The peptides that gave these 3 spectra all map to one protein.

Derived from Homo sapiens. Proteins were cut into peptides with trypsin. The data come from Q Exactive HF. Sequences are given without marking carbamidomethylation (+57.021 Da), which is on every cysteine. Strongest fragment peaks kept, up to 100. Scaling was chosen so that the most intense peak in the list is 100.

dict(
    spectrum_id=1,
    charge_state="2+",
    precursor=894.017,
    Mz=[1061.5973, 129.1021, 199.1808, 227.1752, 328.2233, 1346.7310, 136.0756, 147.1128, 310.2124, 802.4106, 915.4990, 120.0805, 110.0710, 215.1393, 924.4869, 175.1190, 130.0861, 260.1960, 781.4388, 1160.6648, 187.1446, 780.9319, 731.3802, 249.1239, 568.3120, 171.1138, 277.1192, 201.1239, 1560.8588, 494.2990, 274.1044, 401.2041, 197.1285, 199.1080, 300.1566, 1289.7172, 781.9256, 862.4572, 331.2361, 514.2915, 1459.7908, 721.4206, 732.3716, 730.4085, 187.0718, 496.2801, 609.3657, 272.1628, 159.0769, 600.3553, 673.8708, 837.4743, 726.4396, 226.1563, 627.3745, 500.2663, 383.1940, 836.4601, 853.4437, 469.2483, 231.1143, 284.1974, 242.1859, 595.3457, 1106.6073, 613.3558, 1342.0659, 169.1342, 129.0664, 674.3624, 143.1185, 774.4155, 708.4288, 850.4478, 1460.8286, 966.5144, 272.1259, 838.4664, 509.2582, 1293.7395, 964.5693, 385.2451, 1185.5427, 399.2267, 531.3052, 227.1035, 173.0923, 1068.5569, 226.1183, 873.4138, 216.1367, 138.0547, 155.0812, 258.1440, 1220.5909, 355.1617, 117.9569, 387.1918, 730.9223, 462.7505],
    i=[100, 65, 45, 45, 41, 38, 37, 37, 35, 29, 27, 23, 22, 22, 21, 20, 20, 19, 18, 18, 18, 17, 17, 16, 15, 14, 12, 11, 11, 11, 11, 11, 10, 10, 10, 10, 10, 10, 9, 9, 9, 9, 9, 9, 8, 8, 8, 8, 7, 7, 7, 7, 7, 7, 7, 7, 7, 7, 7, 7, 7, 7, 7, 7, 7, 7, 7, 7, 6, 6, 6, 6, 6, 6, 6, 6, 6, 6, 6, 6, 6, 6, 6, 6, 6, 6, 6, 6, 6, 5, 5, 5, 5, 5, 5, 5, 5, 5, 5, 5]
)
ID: ILTLGEVPKDQVYALK
Assignment confidence: 99%
Alternative assignments: none close
Fragment annotation: 129.10 = y_1-H2O, 130.09 = y_1-NH3, 136.08 = immonium Y, 143.12 = int LG-CO, 147.11 = y_1, 159.08 = int GE-CO, 169.13 = int VP-CO, 171.11 = int LG, 187.07 = int GE, 187.14 = int LT-CO, 197.13 = int VP, 199.18 = a_2, 215.14 = int LT, 226.16 = int PK, 227.18 = b_2, 242.19 = y_2-H2O, 260.20 = y_2, 272.16 = int TLG, 300.16 = int LGE, 310.21 = b_3-H2O, 328.22 = b_3, 331.24 = y_3, 383.19 = int GEVP, 385.25 = int LTLG, 399.23 = int LGEV, 401.20 = int TLGE, 494.30 = y_4, 531.31 = y_9^2, 568.31 = int PKDQV, 609.37 = b_6-H2O, 627.37 = b_6, 673.87 = y_12^2, 708.43 = b_7-H2O, 721.42 = y_6, 726.44 = b_7, 730.41 = y_13^2, 780.93 = y_14^2, 781.44 = y_14^2 13C, 836.46 = y_7, 837.47 = y_15^2, 1061.60 = y_9, 1160.66 = y_10, 1289.72 = y_11, 1293.74 = b_12, 1346.73 = y_12, 1459.79 = y_13, 1560.86 = y_14

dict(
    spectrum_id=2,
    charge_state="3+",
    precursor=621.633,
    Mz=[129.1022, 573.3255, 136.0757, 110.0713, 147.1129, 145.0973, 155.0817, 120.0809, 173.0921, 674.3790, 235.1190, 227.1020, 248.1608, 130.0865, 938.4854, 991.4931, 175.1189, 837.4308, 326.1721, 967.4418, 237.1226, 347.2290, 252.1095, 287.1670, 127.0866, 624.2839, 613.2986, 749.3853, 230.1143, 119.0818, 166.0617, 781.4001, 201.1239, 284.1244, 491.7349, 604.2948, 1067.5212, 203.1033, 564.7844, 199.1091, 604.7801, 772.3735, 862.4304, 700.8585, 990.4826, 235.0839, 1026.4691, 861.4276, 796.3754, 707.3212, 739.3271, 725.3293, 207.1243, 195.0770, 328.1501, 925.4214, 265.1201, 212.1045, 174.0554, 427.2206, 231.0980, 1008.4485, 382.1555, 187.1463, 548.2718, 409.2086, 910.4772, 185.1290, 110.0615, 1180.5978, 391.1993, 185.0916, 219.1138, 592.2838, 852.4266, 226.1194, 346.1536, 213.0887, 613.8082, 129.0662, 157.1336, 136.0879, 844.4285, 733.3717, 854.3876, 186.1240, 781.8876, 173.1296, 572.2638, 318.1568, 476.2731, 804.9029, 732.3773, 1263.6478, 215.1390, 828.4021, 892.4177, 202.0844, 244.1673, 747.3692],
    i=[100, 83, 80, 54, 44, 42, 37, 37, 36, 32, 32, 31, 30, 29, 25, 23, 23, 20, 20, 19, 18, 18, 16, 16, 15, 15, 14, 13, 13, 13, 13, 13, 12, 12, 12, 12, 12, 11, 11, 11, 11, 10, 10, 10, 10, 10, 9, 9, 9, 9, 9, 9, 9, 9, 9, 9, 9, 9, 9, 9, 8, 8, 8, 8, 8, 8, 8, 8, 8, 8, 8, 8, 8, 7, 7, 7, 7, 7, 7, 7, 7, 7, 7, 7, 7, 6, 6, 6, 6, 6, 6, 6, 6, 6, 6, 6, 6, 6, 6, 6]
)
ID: ATEPHM[Oxidation]LETYTPEVTK
Assignment confidence: 99%
Alternative assignments: none close
Fragment annotation: 110.07 = immonium H, 129.10 = y_1-H2O, 130.09 = y_1-NH3, 136.08 = immonium Y, 145.10 = a_2, 147.11 = y_1, 155.08 = b_2-H2O, 173.09 = b_2, 173.13 = int VT-CO, 199.11 = int TP, 201.12 = int VT, 203.10 = int TE-CO, 207.12 = int PH-CO, 213.09 = int TE-H2O, 227.10 = int EP, 231.10 = int TE, 235.12 = int PH, 237.12 = int TY-CO, 248.16 = y_2, 265.12 = int TY, 284.12 = b_3-H2O, 287.17 = y_5^2, 326.17 = int PEV, 328.15 = int TEP, 347.23 = y_3, 382.16 = int PHM[Oxidation], 427.22 = int TPEV, 476.27 = y_4, 573.33 = y_5, 624.28 = int PHM[Oxidation]LE, 674.38 = y_6, 725.33 = int PHM[Oxidation]LET, 772.37 = y_13-H2O^2, 796.38 = b_7, 837.43 = y_7, 925.42 = b_8, 938.49 = y_8, 1008.45 = b_9-H2O, 1026.47 = b_9, 1067.52 = y_9, 1180.60 = y_10, 1263.65 = y_11-CH4SO

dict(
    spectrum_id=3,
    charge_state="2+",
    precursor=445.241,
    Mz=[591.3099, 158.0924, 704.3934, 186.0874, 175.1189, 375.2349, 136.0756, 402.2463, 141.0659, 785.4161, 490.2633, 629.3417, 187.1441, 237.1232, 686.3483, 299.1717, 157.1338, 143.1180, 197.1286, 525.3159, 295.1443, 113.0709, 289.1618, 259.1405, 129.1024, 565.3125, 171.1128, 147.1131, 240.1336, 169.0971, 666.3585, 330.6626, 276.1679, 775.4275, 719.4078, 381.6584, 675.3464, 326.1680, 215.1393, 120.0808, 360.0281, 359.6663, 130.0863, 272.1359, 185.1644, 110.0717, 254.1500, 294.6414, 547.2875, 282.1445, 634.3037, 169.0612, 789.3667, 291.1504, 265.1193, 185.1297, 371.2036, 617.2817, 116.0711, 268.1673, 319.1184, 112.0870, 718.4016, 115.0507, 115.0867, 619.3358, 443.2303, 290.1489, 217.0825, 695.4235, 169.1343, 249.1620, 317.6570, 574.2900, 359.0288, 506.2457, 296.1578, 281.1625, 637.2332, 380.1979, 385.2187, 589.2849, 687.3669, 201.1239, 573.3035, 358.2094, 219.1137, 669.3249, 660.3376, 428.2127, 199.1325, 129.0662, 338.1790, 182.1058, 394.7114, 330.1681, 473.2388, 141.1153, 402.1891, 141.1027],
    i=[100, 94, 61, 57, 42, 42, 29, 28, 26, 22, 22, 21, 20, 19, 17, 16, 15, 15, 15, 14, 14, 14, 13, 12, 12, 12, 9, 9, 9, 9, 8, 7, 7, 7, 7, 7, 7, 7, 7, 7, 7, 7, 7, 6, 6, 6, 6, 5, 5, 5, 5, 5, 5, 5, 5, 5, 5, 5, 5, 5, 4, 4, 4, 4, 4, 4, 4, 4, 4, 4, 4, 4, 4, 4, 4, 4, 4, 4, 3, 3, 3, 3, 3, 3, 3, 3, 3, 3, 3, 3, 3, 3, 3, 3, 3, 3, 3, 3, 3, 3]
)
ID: NAITDVTR
Assignment confidence: 99%
Alternative assignments: none close
Fragment annotation: 112.09 = immonium R-NH3, 157.13 = int AI-CO, 158.09 = a_2, 169.06 = b_2-NH3, 175.12 = y_1, 185.13 = int AI, 186.09 = b_2, 187.14 = int IT-CO, 197.13 = int IT-H2O, 201.12 = int VT, 215.14 = int IT, 217.08 = int TD, 237.12 = y_4-NH3^2, 259.14 = y_2-NH3, 276.17 = y_2, 281.16 = b_3-H2O, 282.14 = b_3-NH3, 296.16 = y_5^2, 299.17 = b_3, 330.17 = int ITD, 358.21 = y_3-NH3, 375.23 = y_3, 473.24 = y_4-NH3, 490.26 = y_4, 573.30 = y_5-H2O, 591.31 = y_5, 687.37 = y_6-NH3, 704.39 = y_6, 775.43 = y_7

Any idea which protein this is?
Exportin-7 (XPO7, Q9UIA9).

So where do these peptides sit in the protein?
NAITDVTR (132-139), ATEPHMLETYTPEVTK (396-411), ILTLGEVPKDQVYALK (813-828).

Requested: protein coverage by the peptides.
covered=40; length=1087 residues; coverage=4%